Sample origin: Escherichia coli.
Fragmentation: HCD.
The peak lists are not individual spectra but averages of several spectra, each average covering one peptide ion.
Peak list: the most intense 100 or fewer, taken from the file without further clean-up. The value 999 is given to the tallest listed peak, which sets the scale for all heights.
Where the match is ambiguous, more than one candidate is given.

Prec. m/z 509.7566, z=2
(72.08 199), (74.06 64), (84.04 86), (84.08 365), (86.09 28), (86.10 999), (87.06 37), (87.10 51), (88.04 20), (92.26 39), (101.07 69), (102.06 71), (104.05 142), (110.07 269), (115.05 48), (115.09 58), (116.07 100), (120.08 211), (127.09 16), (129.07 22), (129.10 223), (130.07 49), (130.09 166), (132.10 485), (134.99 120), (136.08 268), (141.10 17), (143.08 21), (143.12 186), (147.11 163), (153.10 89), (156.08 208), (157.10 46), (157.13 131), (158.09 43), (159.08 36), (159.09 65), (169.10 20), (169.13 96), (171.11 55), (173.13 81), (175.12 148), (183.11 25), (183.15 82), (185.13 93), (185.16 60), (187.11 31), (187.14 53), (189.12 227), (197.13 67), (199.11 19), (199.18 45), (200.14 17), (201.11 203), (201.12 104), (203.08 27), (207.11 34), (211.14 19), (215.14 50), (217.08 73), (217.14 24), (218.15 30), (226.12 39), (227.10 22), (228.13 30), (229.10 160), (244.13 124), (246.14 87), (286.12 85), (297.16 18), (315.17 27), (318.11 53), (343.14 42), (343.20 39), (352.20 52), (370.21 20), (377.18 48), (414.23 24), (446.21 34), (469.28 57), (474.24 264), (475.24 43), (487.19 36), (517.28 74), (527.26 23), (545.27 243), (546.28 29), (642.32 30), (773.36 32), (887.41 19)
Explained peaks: imm(V) at 72.08; imm(K-NH3) at 84.08; imm(L/I) at 86.10; imm(L/I) M+1 at 87.10; imm(D) at 88.04; imm(M) at 104.05; y1 at 132.10; y2-H2O at 171.11; y2 at 189.12; b2-H2O at 226.12; b2-NH3 at 227.10; y3-H2O at 228.13; b2 at 244.13; y3 at 246.14; int. PMG at 286.12; b3-H2O at 297.16; b3 at 315.17; int. DAM at 318.11; int. PMGG at 343.14; y4 at 377.18; b4 at 446.21; y5 at 474.24; y5 M+1 at 475.24; a5 at 517.28; b5-H2O at 527.26; b5 at 545.27; b5 M+1 at 546.28; b6 at 642.32; b7 at 773.36; b9 at 887.41
What it could be:
* KDAMVPMGGL (99%)
Modified residues: none
Intensity explained: 45%
Protein match: Tryptophanase (tnaA, P0A853)
Protein's organism: Escherichia coli